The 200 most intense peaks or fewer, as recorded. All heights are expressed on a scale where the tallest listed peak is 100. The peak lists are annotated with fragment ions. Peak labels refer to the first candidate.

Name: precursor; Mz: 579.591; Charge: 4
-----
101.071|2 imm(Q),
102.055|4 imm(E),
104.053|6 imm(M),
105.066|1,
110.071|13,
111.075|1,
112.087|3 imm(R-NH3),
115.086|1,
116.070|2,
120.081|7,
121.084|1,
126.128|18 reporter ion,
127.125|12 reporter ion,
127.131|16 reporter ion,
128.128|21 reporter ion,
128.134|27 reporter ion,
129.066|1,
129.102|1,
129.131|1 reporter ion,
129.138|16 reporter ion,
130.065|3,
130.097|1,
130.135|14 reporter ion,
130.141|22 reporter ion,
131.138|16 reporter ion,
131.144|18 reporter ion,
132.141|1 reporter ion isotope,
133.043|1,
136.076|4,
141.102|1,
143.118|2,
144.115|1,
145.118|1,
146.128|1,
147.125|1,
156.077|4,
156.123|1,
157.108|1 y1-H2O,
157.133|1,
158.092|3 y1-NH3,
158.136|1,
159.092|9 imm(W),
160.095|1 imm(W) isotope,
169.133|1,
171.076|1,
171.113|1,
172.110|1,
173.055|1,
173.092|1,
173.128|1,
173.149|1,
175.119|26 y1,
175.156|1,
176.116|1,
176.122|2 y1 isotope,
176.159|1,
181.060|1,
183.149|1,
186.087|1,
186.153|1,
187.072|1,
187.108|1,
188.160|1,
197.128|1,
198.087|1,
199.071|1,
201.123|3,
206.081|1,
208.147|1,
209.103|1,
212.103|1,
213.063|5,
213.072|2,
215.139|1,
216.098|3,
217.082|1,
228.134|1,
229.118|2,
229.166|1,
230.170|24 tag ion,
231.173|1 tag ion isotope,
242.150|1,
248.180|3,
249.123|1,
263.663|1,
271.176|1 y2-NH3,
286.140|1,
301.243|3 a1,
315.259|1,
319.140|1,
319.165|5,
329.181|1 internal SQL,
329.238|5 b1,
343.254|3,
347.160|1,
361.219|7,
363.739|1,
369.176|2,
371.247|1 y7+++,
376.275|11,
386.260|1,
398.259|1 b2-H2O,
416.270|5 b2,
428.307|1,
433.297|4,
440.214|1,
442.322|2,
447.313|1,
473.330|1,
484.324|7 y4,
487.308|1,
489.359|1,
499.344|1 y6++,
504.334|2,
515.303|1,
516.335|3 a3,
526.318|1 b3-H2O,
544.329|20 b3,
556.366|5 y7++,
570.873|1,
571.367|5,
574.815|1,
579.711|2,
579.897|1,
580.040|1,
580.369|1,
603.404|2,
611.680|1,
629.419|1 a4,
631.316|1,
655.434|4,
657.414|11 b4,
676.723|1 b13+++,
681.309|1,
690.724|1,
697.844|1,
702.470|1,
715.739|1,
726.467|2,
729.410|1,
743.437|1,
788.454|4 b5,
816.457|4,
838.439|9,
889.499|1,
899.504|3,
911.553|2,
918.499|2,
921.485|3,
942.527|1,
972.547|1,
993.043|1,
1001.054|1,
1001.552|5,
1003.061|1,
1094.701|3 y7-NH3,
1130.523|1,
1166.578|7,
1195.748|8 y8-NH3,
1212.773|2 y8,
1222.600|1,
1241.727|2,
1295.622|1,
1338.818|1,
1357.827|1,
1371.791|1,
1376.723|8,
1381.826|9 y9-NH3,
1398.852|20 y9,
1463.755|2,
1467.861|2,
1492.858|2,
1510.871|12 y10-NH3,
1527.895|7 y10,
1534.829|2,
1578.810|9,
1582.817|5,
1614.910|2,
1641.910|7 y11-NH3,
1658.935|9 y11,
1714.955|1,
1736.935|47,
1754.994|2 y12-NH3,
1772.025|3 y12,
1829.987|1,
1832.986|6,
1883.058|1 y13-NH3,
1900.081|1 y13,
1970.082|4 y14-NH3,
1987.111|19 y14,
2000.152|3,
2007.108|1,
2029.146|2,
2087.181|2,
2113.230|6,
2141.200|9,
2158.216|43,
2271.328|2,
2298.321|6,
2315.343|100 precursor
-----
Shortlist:
  [+229.1629]-VSQLMEWTNK[+229.1629]RPVIR (99%)
Modifications: a TMT 6/10/11-plex tag on the N-terminus and a TMT 6/10/11-plex tag on K10
Chemical formula: C98[13C]8H177N27[15N]2O26S
Monoisotopic mass: 2314.3349 Da
Matched intensity: 59%
Cleavages seen: 12 of 14
Protein: Dolichyl-diphosphooligosaccharide--protein glycosyltransferase subunit MAGT1 (MAGT1, Q9H0U3)
Species: Homo sapiens
Neutral mass: 2314.335 Da
Order taken from the database: K10-R11, P12-V13

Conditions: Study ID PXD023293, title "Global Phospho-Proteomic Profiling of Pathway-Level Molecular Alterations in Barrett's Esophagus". The biological source of the sample is Homo sapiens. Recorded for this sample: material: esophageal biopsy; multiplexed: Barrett's esophagus, paired adjacent normal and non-Barrett's control biopsies. enzyme=trypsin. Spectrometer: Q Exactive HF-X. Fragment peaks have been charge-reduced to 1+ wherever their charge could be determined.